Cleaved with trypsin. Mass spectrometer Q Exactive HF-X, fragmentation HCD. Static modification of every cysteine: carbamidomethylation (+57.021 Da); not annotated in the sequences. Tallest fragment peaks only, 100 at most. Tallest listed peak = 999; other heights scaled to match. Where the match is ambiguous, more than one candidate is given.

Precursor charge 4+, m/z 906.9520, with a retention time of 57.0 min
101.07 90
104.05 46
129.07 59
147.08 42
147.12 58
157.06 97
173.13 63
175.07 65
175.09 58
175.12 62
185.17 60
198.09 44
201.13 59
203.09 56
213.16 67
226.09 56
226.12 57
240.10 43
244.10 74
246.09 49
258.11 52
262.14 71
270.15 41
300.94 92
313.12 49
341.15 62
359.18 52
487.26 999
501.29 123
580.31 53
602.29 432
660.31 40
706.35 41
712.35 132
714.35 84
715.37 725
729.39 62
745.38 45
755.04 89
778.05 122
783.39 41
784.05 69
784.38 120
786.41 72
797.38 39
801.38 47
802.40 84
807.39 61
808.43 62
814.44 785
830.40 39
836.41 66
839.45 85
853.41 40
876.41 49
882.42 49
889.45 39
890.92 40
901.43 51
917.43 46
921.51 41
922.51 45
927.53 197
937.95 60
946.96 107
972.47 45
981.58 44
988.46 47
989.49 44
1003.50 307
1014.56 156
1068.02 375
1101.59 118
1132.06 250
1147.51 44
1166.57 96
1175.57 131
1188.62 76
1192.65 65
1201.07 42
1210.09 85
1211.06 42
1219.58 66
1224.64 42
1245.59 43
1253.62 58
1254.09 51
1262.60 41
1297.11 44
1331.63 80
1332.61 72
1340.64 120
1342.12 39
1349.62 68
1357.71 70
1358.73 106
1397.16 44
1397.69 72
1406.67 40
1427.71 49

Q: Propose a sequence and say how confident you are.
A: MATDQLHSLSDNELHSLLEQSSSSSLVIDPQDK [almost certain]

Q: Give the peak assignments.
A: 101.07: Q immonium, 104.05: M immonium, 147.08: SS-CO internal, 147.12: y1+, 157.06: SS-H2O internal, 173.13: SL-CO internal, 175.07: SS internal, 175.09: a2+, 185.17: LV-CO internal, 201.13: SL internal, 203.09: b2+, 213.16: LV internal, 226.12: PQ internal, 240.10: EQ-H2O internal, 244.10: DQ internal, 258.11: EQ internal, 262.14: y2+, 341.15: DPQ internal, 487.26: y4+, 602.29: y5+, 660.31: b6+, 712.35: b19+++, 715.37: y6+, 755.04: b20+++, 784.05: b21+++, 784.38: b21+++ 13C, 797.38: b7+, 814.44: y7+, 927.53: y8+, 937.95: b17-H2O++, 946.96: b17++, 1003.50: b18++, 1014.56: y9+, 1068.02: b19++, 1101.59: y10+, 1132.06: b20++, 1166.57: b21-H2O++, 1175.57: b21++, 1210.09: b22-H2O++, 1254.09: b23-NH3++, 1262.60: b23++, 1297.11: b24-H2O++, 1340.64: b25-H2O++, 1349.62: b25++